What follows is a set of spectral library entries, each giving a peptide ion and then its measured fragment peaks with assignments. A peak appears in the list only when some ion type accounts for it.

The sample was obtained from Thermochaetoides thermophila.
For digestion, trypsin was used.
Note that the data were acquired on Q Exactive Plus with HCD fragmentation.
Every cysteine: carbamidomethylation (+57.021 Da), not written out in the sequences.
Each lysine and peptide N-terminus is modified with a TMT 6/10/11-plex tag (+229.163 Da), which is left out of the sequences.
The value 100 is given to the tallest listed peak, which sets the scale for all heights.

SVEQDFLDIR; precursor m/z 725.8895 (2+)
120.08 6 F immonium
158.09 2 y1-NH3
175.12 14 y1
201.12 1 VE-CO internal
229.12 2 VE internal
230.17 15 tag ion
271.18 5 y2-NH3
288.20 100 y2
317.20 7 b1
376.19 1 DFL internal
386.20 2 y3-NH3
388.28 3 a2
403.23 2 y3
416.27 5 b2
516.31 1 y4
517.32 2 a3
545.31 11 b3
645.37 2 y5-H2O
663.38 17 y5
673.37 6 b4
716.89 4 p-H2O^2+
788.40 33 b5
906.47 3 y7
935.46 10 b6
1020.55 1 a7
1035.51 4 y8
1048.55 5 b7
1134.57 5 y9
1145.57 3 b8-H2O
1146.55 3 b8-NH3
1163.57 63 b8
P(correct): 99%

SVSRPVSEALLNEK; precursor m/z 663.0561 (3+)
230.17 69 tag ion
317.20 9 b1
330.20 30 b4^2+
370.22 10 b5-NH3^2+
376.27 58 y1
416.27 9 b2
419.75 10 b6-NH3^2+
487.31 8 y2-H2O
505.32 42 y2
527.79 6 b8-NH3^2+
536.30 48 b8^2+
563.31 10 b9-NH3^2+
571.82 41 b9^2+
602.33 9 y3-NH3
619.36 100 y3
628.36 62 b10^2+
642.38 35 b4-NH3
657.05 43 p-H2O^3+
657.39 86 p-NH3^3+
659.41 9 b4
684.91 43 b11^2+
732.44 68 y4
741.93 31 b12^2+
786.45 8 y12^2+
806.45 37 b13^2+
835.98 14 y13^2+
838.50 12 b6-NH3
845.53 25 y5
1045.61 7 y7
1054.57 7 b8-NH3
1071.60 9 b8
1125.61 16 b9-NH3
1132.63 10 y8
1142.64 9 b9
1227.72 7 a10
1238.69 7 b10-NH3
1255.72 12 b10
1328.76 17 y10
1340.81 8 a11
1368.80 7 b11
P(correct): 99%

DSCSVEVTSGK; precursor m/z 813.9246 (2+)
230.17 75 tag ion
345.20 43 b1
376.27 19 y1
432.23 19 b2
433.29 26 y2
520.33 38 y3
564.26 14 a3
592.26 27 b3
621.38 71 y4
651.30 11 a4
679.29 33 b4
720.44 45 y5
750.36 16 a5
778.36 36 b5
804.92 64 p-H2O^2+
849.49 44 y6
879.40 11 a6
907.40 100 b6
948.55 22 y7
978.47 9 a7
1006.47 61 b7
1035.59 30 y8
1089.51 9 b8-H2O
1107.52 30 b8
1176.54 12 b9-H2O
1194.55 11 b9
1195.60 12 y9
1251.57 10 b10
1282.65 37 y10
P(correct): 99%

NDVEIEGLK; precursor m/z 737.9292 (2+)
230.17 100 tag ion
344.21 24 b1
376.27 76 y1
459.24 95 b2
489.36 12 y2
530.31 9 a3
546.38 60 y3
558.31 38 b3
657.41 7 y4-H2O
659.36 15 a4
675.42 41 y4
687.35 67 b4
728.92 39 p-H2O^2+
729.42 55 p-NH3^2+
772.44 7 a5
788.51 40 y5
800.43 37 b5
901.48 8 a6
917.55 41 y6
929.48 44 b6
986.50 31 b7
1016.62 44 y7
1099.58 30 b8
1131.64 18 y8
P(correct): 99%